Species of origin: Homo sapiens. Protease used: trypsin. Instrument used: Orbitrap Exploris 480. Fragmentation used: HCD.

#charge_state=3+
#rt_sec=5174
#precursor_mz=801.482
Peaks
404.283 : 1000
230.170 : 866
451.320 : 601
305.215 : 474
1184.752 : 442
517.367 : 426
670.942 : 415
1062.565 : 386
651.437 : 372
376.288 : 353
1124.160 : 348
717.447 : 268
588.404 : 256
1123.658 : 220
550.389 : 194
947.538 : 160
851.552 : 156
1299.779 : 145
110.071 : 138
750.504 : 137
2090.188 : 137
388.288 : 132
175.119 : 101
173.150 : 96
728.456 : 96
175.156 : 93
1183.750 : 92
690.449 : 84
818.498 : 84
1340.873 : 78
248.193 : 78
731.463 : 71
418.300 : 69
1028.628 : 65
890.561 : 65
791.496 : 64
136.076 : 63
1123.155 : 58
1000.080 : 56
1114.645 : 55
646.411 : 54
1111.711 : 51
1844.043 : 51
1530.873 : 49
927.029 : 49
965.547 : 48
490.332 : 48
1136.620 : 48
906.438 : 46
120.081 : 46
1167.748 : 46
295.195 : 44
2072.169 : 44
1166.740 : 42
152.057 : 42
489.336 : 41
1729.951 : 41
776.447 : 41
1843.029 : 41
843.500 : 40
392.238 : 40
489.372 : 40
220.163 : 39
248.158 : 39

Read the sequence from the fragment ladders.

For precursor m/z 801.482 and charge 3+: neutral mass 2401.424 Da.

The y ladder begins at 19.018 (water plus a proton) and is read from the C-terminus:
y1 451.320: +432.302 = K(+304.21)
y2 550.389: +99.069 = V
y3 651.437: +101.048 = T
y4 750.504: +99.067 = V
y5 851.552: +101.048 = T
y7 1340.873: +489.321 = a mass that would fit G + K(+304.21)
Remaining mass between the last y ion and MH+: 1061.56 = unidentified residues

b series from the N-terminal end, starting value H+ (1.007):
b1 404.283: +403.276 = V with the terminal +304.21
b2 517.367: +113.084 = L/I
b3 588.404: +71.037 = A
b4 717.447: +129.043 = E
b5 818.498: +101.051 = T
b6 947.538: +129.040 = E
b7 1062.565: +115.027 = tentatively D

Combined: (tmtpro)-VLAETE[115.027][489.321]TVTVK(tmtpro). These steps give only the mass of each gap. I and L are not distinguished.

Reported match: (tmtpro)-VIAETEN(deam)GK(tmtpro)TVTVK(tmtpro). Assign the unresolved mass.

N(deam) accounts for the 115.027 gap (calc. 115.027).
GK(tmtpro) accounts for the 489.321 gap (calc. 489.324).
Whole peptide: calculated 2401.425 Da, measured 2401.424.

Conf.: 99%
Peak labels: 305.215 [intact tag] | 376.288 [a1] | 404.283 [b1] | 451.320 [y1] | 489.372 [a2] | 490.332 [internal GK(tmtpro)] | 517.367 [b2] | 550.389 [y2] | 588.404 [b3] | 651.437 [y3] | 670.942 [y7^2] | 690.449 [internal GK(tmtpro)TV] | 717.447 [b4] | 728.456 [y8^2] | 750.504 [y4] | 776.447 [b9^2] | 818.498 [b5] | 843.500 [y10^2] | 851.552 [y5] | 927.029 [b12^2] | 947.538 [b6] | 1000.080 [y13^2] | 1062.565 [b7] | 1340.873 [y7]